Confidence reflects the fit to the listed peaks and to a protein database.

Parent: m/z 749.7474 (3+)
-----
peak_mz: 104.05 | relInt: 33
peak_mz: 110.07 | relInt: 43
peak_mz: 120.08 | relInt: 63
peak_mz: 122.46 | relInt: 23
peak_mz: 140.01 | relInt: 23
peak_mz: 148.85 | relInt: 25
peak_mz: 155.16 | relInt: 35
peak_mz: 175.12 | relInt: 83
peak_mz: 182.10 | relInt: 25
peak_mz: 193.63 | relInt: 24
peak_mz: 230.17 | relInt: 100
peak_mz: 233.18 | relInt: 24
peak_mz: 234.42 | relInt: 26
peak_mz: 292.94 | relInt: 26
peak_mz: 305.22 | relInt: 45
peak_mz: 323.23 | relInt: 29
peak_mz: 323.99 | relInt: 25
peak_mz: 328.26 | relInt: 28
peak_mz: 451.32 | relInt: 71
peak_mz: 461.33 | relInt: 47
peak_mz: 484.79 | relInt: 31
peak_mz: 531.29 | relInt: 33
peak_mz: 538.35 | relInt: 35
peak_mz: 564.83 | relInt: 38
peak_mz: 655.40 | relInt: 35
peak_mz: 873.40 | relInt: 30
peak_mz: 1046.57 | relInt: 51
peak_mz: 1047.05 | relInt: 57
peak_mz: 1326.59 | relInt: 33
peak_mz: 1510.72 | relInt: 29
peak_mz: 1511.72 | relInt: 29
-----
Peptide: [+304.2071]-K[+304.2071]LAMQEFMEINER (prob. 90%)
Mods: a TMTpro tag on the N-terminus and a TMTpro tag on K1
Elemental formula: C86[13C]14H165N21[15N]4O28S2
Theoretical neutral mass: 2246.2048 Da
Precursor error: +6.9 ppm
Intensity explained: 36%
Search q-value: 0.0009
Taxon: Mus musculus
Stretches of unproven order: L2-A3, M4-E6, F7-E9, I10-E12
Interpreted peaks:
-----
peak_mz: 104.05 | relInt: 33 | label: imm M
peak_mz: 110.07 | relInt: 43 | label: ?
peak_mz: 120.08 | relInt: 63 | label: imm F
peak_mz: 122.46 | relInt: 23 | label: ?
peak_mz: 140.01 | relInt: 23 | label: ?
peak_mz: 148.85 | relInt: 25 | label: ?
peak_mz: 155.16 | relInt: 35 | label: ?
peak_mz: 175.12 | relInt: 83 | label: y1+
peak_mz: 182.10 | relInt: 25 | label: ?
peak_mz: 193.63 | relInt: 24 | label: ?
peak_mz: 230.17 | relInt: 100 | label: ?
peak_mz: 233.18 | relInt: 24 | label: ?
peak_mz: 234.42 | relInt: 26 | label: ?
peak_mz: 292.94 | relInt: 26 | label: ?
peak_mz: 305.22 | relInt: 45 | label: cleaved tag
peak_mz: 323.23 | relInt: 29 | label: ?
peak_mz: 323.99 | relInt: 25 | label: ?
peak_mz: 328.26 | relInt: 28 | label: ?
peak_mz: 451.32 | relInt: 71 | label: ?
peak_mz: 461.33 | relInt: 47 | label: b3++
peak_mz: 484.79 | relInt: 31 | label: ?
peak_mz: 531.29 | relInt: 33 | label: y4+
peak_mz: 538.35 | relInt: 35 | label: ?
peak_mz: 564.83 | relInt: 38 | label: ?
peak_mz: 655.40 | relInt: 35 | label: b6++
peak_mz: 873.40 | relInt: 30 | label: ?
peak_mz: 1046.57 | relInt: 51 | label: ?
peak_mz: 1047.05 | relInt: 57 | label: ?
peak_mz: 1326.59 | relInt: 33 | label: y10+
peak_mz: 1510.72 | relInt: 29 | label: y12+
peak_mz: 1511.72 | relInt: 29 | label: y12+ M+1
-----

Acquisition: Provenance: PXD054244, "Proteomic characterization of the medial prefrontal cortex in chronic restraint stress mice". organism=Mus musculus. Conditions of this sample: material: medial prefrontal cortex. Digestion of the proteins employed trypsin. The mass spectrometer was Orbitrap Fusion Lumos.